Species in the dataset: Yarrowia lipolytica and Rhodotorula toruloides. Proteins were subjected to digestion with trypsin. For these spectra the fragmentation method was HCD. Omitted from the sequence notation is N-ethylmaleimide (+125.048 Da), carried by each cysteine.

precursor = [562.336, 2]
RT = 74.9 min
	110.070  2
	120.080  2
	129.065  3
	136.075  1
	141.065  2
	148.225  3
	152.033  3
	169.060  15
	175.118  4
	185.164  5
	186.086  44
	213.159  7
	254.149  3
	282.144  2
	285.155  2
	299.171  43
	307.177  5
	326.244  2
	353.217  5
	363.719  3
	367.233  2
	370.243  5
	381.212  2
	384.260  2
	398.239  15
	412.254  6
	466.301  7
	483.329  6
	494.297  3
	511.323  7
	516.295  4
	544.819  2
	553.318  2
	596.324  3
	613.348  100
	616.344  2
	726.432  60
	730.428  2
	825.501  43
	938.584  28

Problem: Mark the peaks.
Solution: y1+ at 175.118 | y4+ at 516.295 | y5+ at 613.348 | y5++ at 307.177 | y6+ at 726.432 | y6++ at 363.719 | y7+ at 825.501 | y8+ at 938.584 | b2+ at 186.086 | b3+ at 299.171 | b4+ at 398.239 | b5+ at 511.323 | y5-NH3+ at 596.324 | b2-NH3+ at 169.060 | b3-NH3+ at 282.144 | b4-NH3+ at 381.212 | b5-NH3+ at 494.297 | a4+ at 370.243 | a5+ at 483.329 | int. LV-CO at 185.164 | int. LV at 213.159 | int. LVL at 326.244

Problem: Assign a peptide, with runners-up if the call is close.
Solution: GQLVLPPLMR 99%